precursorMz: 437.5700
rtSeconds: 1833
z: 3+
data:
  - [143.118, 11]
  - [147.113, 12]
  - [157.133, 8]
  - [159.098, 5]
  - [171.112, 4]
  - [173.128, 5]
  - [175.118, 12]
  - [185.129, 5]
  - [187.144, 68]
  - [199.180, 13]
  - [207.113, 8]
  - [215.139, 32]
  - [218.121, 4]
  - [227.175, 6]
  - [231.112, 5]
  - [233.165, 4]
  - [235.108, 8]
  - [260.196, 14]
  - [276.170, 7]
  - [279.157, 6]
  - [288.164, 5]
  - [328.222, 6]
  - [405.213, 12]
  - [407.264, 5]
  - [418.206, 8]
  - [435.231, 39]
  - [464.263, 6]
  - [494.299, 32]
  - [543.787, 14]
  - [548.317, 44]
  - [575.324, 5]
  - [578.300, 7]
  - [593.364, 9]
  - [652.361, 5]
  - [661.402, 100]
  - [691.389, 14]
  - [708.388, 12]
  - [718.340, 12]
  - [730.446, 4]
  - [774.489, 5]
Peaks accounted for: y1 +K = 147.113, y2 +I = 260.196, y3 +F = 407.264, y4 +S = 494.299, y5 +V = 593.364, y6 +D = 708.388, b2 +FK = 276.170, b3 +E = 405.213, b6 +PTD = 718.340
Likeliest peptide: FKEPTDVSFIK
ID confidence: 99%
Modifications: none | Theoretical neutral mass: 1309.6918 Da | Share of listed intensity explained: 20% | Bonds covered: 8 of 10 | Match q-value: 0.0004 | Neutral mass: 1309.688 Da

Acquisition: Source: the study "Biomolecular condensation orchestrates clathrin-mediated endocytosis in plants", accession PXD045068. Organism: Arabidopsis thaliana. The study asks how the disordered TPLATE complex subunits AtEH1 and AtEH2 drive biomolecular condensation during clathrin-mediated endocytosis in plants. Proximity labelling with AtEH1 fused to TurboID in Arabidopsis cell suspension cultures identified proximal proteins, compared against a large set of TurboID experiments with unrelated baits. Sample details: strain: PSB-D; material: cell suspension culture. Proteins were digested with trypsin. Tandem mass spectra were obtained on Q Exactive.